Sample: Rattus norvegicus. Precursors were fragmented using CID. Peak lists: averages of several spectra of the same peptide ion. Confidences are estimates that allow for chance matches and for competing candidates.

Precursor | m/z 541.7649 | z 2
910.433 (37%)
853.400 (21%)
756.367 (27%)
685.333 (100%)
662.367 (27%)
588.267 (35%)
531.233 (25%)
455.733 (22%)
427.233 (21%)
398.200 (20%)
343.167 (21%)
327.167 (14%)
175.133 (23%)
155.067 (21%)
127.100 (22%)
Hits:
1) ATGPAPGPSGDR (confidence 0.99)
Elemental formula: C44H71N15O17; Matched intensity: 74%; Bonds covered: 6 of 11; Protein match: Microtubule-associated protein 6 (Map6, Q63560)
Fragment matches: 327.167: b4, 343.167: y7²⁺, 398.200: b5, 455.733: y10²⁺, 531.233: y5, 588.267: y6, 685.333: y7, 756.367: y8, 853.400: y9, 910.433: y10